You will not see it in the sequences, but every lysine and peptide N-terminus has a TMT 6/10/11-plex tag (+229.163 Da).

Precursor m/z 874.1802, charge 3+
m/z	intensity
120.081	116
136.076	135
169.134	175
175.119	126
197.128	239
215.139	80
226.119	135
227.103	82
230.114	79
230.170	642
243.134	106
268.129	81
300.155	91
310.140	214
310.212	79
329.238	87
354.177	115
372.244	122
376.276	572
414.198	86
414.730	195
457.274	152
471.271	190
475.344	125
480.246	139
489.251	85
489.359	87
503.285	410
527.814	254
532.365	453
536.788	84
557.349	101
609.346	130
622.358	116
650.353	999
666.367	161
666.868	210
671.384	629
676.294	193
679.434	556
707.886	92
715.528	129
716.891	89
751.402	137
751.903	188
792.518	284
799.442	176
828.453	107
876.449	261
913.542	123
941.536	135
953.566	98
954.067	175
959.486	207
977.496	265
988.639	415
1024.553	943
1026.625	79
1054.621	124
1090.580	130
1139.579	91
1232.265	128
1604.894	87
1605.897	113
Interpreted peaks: 120.081 -> imm(F) | 136.076 -> imm(Y) | 230.170 -> tag ion | 310.212 -> int(LPV) | 376.276 -> y(1) | 414.730 -> b(5)^2 | 471.271 -> b(6)^2 | 475.344 -> y(2) | 527.814 -> b(7)^2 | 532.365 -> y(3) | 609.346 -> b(8)^2 | 666.367 -> b(9)^2 | 666.868 -> b(9)^2 iso1 | 679.434 -> y(4) | 707.886 -> b(10)-18^2 | 716.891 -> b(10)^2 | 751.402 -> b(11)-18^2 | 751.903 -> b(11)-18^2 iso1 | 792.518 -> y(5) | 828.453 -> b(5) | 913.542 -> a(6) | 941.536 -> b(6) | 954.067 -> y(15)^2 | 988.639 -> y(7) | 1026.625 -> a(7) | 1054.621 -> b(7)
Possible peptides:
1) RDNVNIIYNTSLPVIFGVK (99%)
Mods: only the fixed ones
Formula: C115[13C]8H200N28[15N]2O32
Error: +1.3 ppm
Share of listed intensity explained: 44%
Backbone bonds with an ion: 13 of 18
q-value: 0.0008
Organism: Drosophila melanogaster
Order not shown by the fragments: R1-V4, S11-L12, P13-V14

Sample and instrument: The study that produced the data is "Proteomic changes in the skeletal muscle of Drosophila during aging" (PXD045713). Sample origin: Drosophila melanogaster. Sample conditions: run type: fraction series; strain: w1118; material: thorax (skeletal muscle), male; mixed conditions: age 1 week and 8 weeks; fraction: 13. Proteolytic enzyme: trypsin. The instrument in this experiment was Orbitrap Fusion; ions were fragmented by HCD.